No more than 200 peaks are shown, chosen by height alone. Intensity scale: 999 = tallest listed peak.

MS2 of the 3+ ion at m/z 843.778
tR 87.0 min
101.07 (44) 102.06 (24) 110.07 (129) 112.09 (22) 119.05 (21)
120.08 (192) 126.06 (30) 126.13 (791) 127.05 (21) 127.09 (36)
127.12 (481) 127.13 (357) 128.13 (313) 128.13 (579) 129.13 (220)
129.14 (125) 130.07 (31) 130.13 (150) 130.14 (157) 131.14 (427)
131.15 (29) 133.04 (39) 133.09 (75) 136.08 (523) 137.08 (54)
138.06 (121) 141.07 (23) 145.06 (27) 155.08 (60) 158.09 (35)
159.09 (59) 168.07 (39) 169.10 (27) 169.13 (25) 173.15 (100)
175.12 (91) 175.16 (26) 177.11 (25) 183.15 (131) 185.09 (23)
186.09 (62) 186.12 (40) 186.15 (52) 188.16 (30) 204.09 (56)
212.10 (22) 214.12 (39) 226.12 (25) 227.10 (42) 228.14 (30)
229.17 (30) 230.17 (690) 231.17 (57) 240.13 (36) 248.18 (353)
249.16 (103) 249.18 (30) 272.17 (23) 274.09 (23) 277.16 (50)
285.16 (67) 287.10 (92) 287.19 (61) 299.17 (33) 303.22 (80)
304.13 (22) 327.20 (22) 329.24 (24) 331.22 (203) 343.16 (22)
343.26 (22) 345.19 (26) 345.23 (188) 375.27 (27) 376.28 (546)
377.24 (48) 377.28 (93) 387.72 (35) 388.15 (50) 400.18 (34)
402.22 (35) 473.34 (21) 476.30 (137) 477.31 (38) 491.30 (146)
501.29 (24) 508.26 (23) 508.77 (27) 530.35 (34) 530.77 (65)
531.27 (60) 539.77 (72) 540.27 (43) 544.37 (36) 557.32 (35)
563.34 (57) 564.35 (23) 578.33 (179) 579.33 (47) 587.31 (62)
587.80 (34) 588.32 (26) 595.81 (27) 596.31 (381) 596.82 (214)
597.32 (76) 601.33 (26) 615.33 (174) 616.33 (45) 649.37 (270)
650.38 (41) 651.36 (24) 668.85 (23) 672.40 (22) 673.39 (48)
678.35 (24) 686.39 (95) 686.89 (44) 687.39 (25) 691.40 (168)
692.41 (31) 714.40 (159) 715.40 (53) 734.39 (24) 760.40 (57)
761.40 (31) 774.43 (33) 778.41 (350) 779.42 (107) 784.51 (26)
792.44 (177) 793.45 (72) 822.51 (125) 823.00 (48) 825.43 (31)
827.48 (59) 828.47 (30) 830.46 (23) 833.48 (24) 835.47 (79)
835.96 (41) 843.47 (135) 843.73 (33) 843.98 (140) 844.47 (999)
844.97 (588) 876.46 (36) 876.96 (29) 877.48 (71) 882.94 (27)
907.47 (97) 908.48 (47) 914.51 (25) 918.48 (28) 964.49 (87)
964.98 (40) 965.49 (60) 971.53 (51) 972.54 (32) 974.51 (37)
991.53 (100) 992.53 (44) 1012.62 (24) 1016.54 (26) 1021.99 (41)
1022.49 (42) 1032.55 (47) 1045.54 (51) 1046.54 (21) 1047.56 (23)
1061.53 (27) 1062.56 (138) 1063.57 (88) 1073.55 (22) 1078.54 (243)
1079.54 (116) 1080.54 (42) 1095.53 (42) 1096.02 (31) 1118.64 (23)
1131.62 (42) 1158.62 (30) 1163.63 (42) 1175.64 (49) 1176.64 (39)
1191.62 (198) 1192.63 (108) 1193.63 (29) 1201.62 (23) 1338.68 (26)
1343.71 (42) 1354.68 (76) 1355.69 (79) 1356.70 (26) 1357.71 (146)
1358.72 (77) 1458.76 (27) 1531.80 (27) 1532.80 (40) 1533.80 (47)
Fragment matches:
126.13  tag reporter
230.17  intact tag
128.13  tag reporter
376.28  y1
136.08  immonium Y
127.12  tag reporter
131.14  tag reporter
127.13  tag reporter
778.41  y5
128.13  tag reporter
649.37  y4
1078.54  b8
129.13  tag reporter
1191.62  b9
120.08  immonium F
578.33  y3
792.44  b5
691.40  b4
130.14  tag reporter
130.13  tag reporter
491.30  y2
1062.56  y8
476.30  b2
129.14  tag reporter
1079.54  b8 M+1
1192.63  b9 M+1
779.42  y5 M+1
249.16  int LY-CO
991.53  y7
907.47  b6
377.28  y1 M+1
287.10  int N[Deamidated]GN
1063.57  y8 M+1
964.49  b7
1355.69  b10 M+1
1354.68  b10
877.48  y6
285.16  int GNL
186.09  int AN
965.49  b7 M+1
231.17  intact tag M+1
760.40  y5-H2O
563.34  b3
137.08  immonium Y M+1
1045.54  y8-NH3
277.16  int LY
388.15  int TN[Deamidated]GN
1175.64  y9
377.24  b1
673.39  b4-H2O
908.48  b6 M+1
992.53  y7 M+1
101.07  immonium Q
1163.63  a9
1080.54  b8 M+2
650.38  y4 M+1
186.12  int NV-CO
1176.64  y9 M+1
214.12  int NV
974.51  y7-NH3
158.09  int AN-CO
299.17  int IAN
774.43  b5-H2O
692.41  b4 M+1
761.40  y5-H2O M+1
1158.62  y9-NH3
228.14  int NL
131.15  tag reporter
1193.63  b9 M+2
1356.70  b10 M+2
102.06  immonium E
564.35  b3 M+1
1046.54  y8-NH3 M+1
Suggested sequence: [TMT6plex]-FVSQTN[Deamidated]GNLYIANVEASDK[TMT6plex]
Confidence: firm
Mods: a TMT 6/10/11-plex tag on the N-terminus, deamidation on N6 and a TMT 6/10/11-plex tag on K19
Theoretical neutral mass: 2528.3164 Da
Explained intensity: 55%
Bond coverage: 18 of 18
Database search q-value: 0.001
Precursor neutral mass: 2528.312 Da
Order not shown by the fragments: none

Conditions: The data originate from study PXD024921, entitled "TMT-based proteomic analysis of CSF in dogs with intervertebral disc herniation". This one is from Canis lupus familiaris. Recorded for this sample: material: cerebrospinal fluid; multiplexed groups: intervertebral disc herniation and healthy control, with pooled internal standard. Protein cleavage by trypsin. Analysis was carried out on Q Exactive Plus.